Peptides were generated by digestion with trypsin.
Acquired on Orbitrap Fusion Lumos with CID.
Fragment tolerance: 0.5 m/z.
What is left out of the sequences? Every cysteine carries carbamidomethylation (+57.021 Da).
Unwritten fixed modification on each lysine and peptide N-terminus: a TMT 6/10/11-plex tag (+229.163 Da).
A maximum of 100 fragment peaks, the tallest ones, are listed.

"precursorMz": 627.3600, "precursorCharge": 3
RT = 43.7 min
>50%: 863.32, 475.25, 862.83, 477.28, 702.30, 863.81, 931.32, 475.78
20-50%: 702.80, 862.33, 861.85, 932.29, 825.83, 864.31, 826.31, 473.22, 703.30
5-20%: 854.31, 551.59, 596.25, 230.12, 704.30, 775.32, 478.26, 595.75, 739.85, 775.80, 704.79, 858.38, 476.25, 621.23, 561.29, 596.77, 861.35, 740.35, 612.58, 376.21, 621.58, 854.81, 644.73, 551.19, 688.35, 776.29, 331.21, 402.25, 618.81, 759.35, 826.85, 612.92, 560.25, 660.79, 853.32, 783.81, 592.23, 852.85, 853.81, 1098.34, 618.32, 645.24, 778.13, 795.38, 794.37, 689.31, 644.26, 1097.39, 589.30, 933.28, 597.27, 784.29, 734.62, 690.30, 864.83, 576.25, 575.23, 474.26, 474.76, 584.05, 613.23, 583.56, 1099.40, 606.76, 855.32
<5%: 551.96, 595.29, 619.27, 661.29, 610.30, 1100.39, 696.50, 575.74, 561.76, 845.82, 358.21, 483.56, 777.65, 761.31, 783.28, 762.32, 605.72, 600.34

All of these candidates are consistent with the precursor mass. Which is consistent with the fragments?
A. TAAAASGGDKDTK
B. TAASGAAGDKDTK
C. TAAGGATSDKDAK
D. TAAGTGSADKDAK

TAASGAAGDKDTK, labeled B. Matched ions (b and y): 15 for A, 19 for B, 9 for C and 9 for D.

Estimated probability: 99%
Annotated peaks: y1 376.21, y2 477.28, y3 592.23, y4++ 475.25, y6++ 561.29, y9++ 660.79, y10++ 704.79, y11++ 739.85, y12++ 775.32, b1 331.21, b2 402.25, b3 473.22, b4 560.25, b6 688.35, b7 759.35, b9 931.32, b10++ 644.73, b11++ 702.30, parent-H2O+++ 621.58, b3 iso1 474.26, y2 iso1 478.26, b9 iso1 932.29